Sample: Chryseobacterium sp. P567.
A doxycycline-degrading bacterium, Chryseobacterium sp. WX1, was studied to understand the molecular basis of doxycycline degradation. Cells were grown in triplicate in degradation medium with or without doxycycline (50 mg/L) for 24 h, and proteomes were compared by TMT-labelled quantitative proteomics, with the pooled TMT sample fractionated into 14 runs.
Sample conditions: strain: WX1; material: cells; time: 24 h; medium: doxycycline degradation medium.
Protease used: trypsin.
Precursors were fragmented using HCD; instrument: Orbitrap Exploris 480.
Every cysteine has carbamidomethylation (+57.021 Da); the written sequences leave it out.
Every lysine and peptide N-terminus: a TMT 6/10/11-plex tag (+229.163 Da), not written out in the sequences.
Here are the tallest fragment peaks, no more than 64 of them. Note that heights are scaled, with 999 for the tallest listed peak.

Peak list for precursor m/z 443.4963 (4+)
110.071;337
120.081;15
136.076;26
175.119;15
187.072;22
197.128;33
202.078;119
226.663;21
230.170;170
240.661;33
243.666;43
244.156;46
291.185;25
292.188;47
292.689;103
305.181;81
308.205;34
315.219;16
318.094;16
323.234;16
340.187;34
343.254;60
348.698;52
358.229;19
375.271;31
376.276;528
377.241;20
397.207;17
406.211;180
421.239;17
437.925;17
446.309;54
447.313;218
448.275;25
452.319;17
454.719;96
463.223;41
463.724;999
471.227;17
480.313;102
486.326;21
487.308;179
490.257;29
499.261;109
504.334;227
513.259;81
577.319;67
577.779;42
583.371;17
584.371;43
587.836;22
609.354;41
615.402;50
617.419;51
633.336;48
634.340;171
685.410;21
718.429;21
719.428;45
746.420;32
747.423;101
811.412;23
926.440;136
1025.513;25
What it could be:
* LHESDDVELQK (very high)
Modifications: only the fixed ones
Calculated mass: 1769.9565 Da
Precursor mass error: -0.2 ppm
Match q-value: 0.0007
Observed mass: 1769.956 Da
Peak assignments: 463.724 -> b6 2+ | 376.276 -> y1 | 110.071 -> imm(H) | 504.334 -> y2 | 406.211 -> b5 2+ | 487.308 -> y2-NH3 | 230.170 -> intact tag | 926.440 -> b6 | 480.313 -> b2 | 454.719 -> b6-H2O 2+ | 305.181 -> b3 2+ | 513.259 -> b7 2+ | 343.254 -> b1 | 348.698 -> b4 2+ | 617.419 -> y3 | 244.156 -> y2-NH3 2+ | 577.779 -> b8 2+ | 609.354 -> b3 | 240.661 -> b2 2+ | 1025.513 -> b7 | 811.412 -> b5 | 486.326 -> y2-H2O | 397.207 -> b5-H2O 2+ | 452.319 -> a2 | 318.094 -> int. SDD
Apparently also in the isolation window: FAEGIHAK/3 at m/z 444.27, with 447.313 -> y2 | 448.275 -> b2 | 577.319 -> b3 | 584.371 -> y3 | 634.340 -> b4 | 747.423 -> b5